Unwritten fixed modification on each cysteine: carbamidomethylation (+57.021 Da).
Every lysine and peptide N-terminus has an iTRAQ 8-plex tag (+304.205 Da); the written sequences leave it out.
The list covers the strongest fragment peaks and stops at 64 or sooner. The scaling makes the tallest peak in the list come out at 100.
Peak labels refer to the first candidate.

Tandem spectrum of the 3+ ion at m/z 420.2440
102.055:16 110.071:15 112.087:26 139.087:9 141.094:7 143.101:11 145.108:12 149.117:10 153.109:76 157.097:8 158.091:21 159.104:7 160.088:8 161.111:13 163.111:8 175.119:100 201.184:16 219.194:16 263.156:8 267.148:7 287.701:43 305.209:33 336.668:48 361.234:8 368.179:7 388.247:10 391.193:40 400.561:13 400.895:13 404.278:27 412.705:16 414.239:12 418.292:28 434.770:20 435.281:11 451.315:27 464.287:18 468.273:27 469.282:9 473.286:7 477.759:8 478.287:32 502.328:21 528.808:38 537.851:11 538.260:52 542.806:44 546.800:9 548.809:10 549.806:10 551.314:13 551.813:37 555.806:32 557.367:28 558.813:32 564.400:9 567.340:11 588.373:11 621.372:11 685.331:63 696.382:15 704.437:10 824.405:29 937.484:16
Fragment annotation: 175.119 [y1]; 391.193 [y3]; 538.260 [y4]; 685.331 [y5]; 418.292 [b1]; 287.701 [b2^2]; 361.234 [b3^2]; 434.770 [b4^2]; 478.287 [b5^2]; 542.806 [b6^2]; 158.091 [y1-17]; 824.405 [y6-17]; 412.705 [y6-17^2]; 557.367 [b2-17]; 704.437 [b3-17]; 469.282 [b5-18^2]; 414.239 [p-18^3]; 102.055 [imm E]; 112.087 [imm R-17]; 305.209 [intact tag]
Likeliest peptide: IRFFSER (prob. 99%)
Precursor mass error: -2.8 ppm
Observed mass: 1257.710 Da
Stretches of unproven order: none

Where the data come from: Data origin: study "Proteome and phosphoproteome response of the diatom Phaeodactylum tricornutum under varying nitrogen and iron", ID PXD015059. This one is from Phaeodactylum tricornutum. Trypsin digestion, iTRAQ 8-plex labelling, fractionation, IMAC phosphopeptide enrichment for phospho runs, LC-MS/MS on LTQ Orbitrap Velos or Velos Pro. The sample: material: cells. Proteins were proteolysed with trypsin. The peptides were measured on LTQ Orbitrap Velos.